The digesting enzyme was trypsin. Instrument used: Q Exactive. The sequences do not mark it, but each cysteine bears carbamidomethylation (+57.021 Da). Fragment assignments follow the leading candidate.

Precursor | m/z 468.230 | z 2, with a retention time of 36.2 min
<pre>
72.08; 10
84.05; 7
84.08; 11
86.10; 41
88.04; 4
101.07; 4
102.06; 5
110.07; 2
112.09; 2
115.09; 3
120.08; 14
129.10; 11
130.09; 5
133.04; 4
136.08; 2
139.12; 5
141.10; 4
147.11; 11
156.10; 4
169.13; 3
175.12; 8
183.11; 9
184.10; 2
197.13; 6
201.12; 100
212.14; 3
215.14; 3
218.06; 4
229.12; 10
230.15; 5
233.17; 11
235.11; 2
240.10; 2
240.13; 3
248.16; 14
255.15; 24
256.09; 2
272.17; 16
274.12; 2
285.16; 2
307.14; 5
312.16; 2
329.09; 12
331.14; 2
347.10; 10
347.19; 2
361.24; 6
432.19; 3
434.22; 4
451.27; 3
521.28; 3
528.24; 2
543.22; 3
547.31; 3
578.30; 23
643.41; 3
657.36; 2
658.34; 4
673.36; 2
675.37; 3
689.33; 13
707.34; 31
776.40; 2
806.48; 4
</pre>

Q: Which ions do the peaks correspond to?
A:
a2: 201.12
immonium L/I: 86.10
y6: 707.34
y5: 578.30
y2: 248.16
y6-18: 689.33
int. EGC-18: 329.09
immonium K-17: 84.08
y1: 147.11
y1-18: 129.10
int. EGC: 347.10
b2: 229.12
immonium E-18: 84.05
y3: 361.24
int. LT-18: 197.13
y2-18: 230.15
immonium E: 102.06
y1-17: 130.09
a1: 88.04
int. GC: 218.06
immonium C(cam): 133.04
int. LT: 215.14
int. GCLT: 432.19
y4: 521.28
int. GCL: 331.14
int. CL: 274.12

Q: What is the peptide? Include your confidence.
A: {"DLEGCLTK": 0.99}

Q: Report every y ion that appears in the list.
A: y1, y2, y3, y4, y5 and y6.

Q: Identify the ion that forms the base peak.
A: You are looking at a2 at m/z 201.12, which corresponds to the first 2 residues (DL), charge 1+, minus CO.

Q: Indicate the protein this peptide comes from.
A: Chromosomal replication initiator protein DnaA (dnaA, A0A0B7GSL8, Treponema phagedenis), residues 330 to 337.

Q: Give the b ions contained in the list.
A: b2.